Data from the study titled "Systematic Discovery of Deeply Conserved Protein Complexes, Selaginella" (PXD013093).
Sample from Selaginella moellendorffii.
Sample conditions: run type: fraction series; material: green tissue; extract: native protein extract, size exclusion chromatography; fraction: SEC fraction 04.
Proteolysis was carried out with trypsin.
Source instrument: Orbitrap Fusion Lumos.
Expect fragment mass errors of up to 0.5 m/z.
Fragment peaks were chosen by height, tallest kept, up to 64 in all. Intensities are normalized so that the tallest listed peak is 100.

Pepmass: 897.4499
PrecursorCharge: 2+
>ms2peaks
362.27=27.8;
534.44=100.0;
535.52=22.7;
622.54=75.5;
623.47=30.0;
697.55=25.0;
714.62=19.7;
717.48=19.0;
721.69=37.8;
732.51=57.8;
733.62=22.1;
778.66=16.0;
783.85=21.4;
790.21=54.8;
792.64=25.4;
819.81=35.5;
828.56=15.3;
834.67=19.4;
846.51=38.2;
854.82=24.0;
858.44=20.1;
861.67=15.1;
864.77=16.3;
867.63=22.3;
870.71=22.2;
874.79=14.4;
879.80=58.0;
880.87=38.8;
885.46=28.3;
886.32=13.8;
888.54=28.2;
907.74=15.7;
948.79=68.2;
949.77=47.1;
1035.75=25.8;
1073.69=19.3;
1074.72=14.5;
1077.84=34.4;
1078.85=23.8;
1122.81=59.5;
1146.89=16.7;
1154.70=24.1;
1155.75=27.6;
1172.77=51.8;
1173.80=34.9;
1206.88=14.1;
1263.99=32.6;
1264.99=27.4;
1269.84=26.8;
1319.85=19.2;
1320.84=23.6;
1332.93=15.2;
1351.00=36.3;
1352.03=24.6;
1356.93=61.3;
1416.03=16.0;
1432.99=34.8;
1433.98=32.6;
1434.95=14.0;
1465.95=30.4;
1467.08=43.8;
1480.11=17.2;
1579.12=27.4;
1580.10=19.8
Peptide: SQIDSGEEGGLVFLSQK
Confidence: 99%
Modifications: none
Bond coverage: 12 of 16
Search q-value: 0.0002
Species: Selaginella moellendorffii
Precursor neutral mass: 1792.885 Da
Ions assigned:
| m/z | ion |
|---|---|
| 622.54 | y5 |
| 623.47 | y5 iso1 |
| 717.48 | b7 |
| 721.69 | y6 |
| 790.21 | y15²⁺ |
| 828.56 | b8-H2O |
| 834.67 | y7 |
| 846.51 | b8 |
| 874.79 | y8-NH3 |
| 888.54 | parent-H2O²⁺ |
| 948.79 | y9 |
| 949.77 | y9 iso1 |
| 1073.69 | b11 |
| 1074.72 | b11 iso1 |
| 1077.84 | y10 |
| 1078.85 | y10 iso1 |
| 1154.70 | b12-H2O |
| 1155.75 | b12-NH3 |
| 1172.77 | b12 |
| 1173.80 | b12 iso1 |
| 1206.88 | y11 |
| 1263.99 | y12 |
| 1264.99 | y12 iso1 |
| 1319.85 | b13 |
| 1332.93 | y13-H2O |
| 1351.00 | y13 |
| 1352.03 | y13 iso1 |
| 1432.99 | b14 |
| 1433.98 | b14 iso1 |
| 1465.95 | y14 |
| 1579.12 | y15 |
| 1580.10 | y15 iso1 |